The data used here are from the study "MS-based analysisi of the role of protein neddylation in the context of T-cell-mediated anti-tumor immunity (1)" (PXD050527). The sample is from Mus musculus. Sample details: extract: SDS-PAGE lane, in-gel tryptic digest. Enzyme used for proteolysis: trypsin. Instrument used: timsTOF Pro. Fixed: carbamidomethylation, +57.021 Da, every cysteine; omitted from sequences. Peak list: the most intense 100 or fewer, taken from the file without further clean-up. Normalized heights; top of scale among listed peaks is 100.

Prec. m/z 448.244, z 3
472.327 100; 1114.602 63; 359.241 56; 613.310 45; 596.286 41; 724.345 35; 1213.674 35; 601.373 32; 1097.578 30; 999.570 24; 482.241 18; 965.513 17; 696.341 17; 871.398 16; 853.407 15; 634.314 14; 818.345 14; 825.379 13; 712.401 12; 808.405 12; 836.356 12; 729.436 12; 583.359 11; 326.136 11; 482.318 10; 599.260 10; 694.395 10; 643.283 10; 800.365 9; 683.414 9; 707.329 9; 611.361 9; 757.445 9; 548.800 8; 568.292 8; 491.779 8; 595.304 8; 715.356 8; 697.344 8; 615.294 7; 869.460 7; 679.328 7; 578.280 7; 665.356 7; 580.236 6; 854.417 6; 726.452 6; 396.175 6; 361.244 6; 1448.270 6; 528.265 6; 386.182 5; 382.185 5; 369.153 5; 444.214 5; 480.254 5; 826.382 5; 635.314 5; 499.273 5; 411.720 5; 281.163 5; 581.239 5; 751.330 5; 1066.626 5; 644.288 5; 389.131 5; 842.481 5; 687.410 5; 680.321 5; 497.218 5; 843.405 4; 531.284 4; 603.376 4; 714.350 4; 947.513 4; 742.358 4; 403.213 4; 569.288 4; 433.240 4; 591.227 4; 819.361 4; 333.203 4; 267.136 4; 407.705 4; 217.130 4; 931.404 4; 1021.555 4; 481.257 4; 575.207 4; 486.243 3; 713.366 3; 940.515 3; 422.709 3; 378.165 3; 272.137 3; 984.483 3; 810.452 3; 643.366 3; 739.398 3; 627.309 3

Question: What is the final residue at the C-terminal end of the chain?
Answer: Arginine [R].

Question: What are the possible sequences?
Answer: EVDRNQELLAR (0.99)

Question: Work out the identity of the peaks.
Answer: 272.137 DR internal, 326.136 b3-H2O, 359.241 y3, 386.182 DRN internal, 472.327 y4, 482.241 b4-H2O, 491.779 y8-NH3(2+), 548.800 y9-H2O(2+), 583.359 y5-H2O, 596.286 b5-H2O, 601.373 y5, 712.401 y6-NH3, 724.345 b6-H2O, 729.436 y6, 742.358 b6, 843.405 a7, 871.398 b7, 984.483 b8, 999.570 y8, 1097.578 b9, 1114.602 y9, 1213.674 y10

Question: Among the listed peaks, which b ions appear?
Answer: b6, b7, b8 and b9.